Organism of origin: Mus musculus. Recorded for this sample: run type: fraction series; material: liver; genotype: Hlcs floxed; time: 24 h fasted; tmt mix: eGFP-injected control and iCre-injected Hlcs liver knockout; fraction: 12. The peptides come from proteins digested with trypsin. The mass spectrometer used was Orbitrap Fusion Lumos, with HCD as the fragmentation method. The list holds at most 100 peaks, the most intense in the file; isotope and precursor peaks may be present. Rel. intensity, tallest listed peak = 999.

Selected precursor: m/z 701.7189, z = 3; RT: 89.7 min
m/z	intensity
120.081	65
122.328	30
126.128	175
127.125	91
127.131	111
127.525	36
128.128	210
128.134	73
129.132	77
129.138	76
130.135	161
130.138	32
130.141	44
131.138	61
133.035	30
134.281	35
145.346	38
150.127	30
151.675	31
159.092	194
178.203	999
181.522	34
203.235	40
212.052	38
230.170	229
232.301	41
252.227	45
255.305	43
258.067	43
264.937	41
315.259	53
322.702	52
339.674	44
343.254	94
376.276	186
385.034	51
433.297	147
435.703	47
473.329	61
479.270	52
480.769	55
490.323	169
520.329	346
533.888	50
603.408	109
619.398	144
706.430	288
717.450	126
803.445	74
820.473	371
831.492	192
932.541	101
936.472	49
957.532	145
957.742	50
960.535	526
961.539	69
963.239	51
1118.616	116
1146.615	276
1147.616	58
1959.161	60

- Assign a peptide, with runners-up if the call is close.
  (+229.16)-IFINNEWHNSVSGK(+229.16), probability 99%

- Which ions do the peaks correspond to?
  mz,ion
376.276,y1 +K(+229.16)
433.297,y2 +G
520.329,y3 +S
619.398,y4 +V
706.430,y5 +S
820.473,y6 +N
957.532,y7 +H
479.270,y7 2+
343.254,b1 +(+229.16)-I
490.323,b2 +F
603.408,b3 +I
717.450,b4 +N
831.492,b5 +N
960.535,b6 +E
1146.615,b7 +W
803.445,y6-NH3
315.259,a1
932.541,a6
1118.616,a7
120.081,imm. F
159.092,imm. W
230.170,whole tag
126.128,reporter ion
127.125,reporter ion
127.131,reporter ion
128.128,reporter ion
128.134,reporter ion
129.132,reporter ion
129.138,reporter ion
130.135,reporter ion
130.138,reporter ion
130.141,reporter ion
131.138,reporter ion
961.539,b6 M+1
1147.616,b7 M+1